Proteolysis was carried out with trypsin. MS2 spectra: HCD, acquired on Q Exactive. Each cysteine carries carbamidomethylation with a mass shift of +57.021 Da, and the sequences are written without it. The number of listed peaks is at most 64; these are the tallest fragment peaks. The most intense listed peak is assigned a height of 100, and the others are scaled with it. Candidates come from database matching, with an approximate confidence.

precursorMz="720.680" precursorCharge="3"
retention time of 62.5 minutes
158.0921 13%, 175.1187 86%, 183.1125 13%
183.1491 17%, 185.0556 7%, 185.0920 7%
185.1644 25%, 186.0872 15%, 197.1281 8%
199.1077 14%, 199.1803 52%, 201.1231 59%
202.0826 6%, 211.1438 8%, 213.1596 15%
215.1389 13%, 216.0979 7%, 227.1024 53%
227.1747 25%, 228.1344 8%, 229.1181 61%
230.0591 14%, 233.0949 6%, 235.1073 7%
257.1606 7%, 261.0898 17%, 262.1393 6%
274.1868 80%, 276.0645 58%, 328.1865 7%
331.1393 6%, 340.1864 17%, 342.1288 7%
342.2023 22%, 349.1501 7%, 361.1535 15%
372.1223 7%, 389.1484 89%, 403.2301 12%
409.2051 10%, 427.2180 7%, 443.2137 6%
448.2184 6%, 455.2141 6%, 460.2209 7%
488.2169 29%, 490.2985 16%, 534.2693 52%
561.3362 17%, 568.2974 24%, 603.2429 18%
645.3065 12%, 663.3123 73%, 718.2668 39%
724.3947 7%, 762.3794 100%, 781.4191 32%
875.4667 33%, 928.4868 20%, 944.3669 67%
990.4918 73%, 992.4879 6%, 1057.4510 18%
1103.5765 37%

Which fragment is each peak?
175.1187 is y1 +R | 274.1868 is y2 +V | 403.2301 is y3 +E | 534.2693 is y4 +M | 663.3123 is y5 +E | 762.3794 is y6 +V | 875.4667 is y7 +L | 990.4918 is y8 +D | 1103.5765 is y9 +I | 276.0645 is b2 +CD | 389.1484 is b3 +L | 488.2169 is b4 +V | 603.2429 is b5 +D | 718.2668 is b6 +D | 944.3669 is b8 +PE | 1057.4510 is b9 +L | 158.0921 is y1-NH3 | 257.1606 is y2-NH3 | 645.3065 is y5-H2O | 361.1535 is a3 | 460.2209 is a4 | 185.1644 is internal LV-CO | 199.1077 is internal PE-CO | 199.1803 is internal LI-CO | 201.1231 is internal DL-CO | 213.1596 is internal LV | 227.1024 is internal PE | 227.1747 is internal LI | 229.1181 is internal DL | 233.0949 is internal EM-CO | 261.0898 is internal EM | 328.1865 is internal DLV | 340.1864 is internal PEL | 342.1288 is internal DPE | 342.2023 is internal LID | 443.2137 is internal DLVD | 455.2141 is internal DPEL | 568.2974 is internal PELID

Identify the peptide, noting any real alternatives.
  CDLVDDPELIDLVEMEVR | 99%

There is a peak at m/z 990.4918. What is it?
The peak at m/z 990.4918 is assigned to y8, which represents the last 8 residues (DLVEMEVR), charge 1+.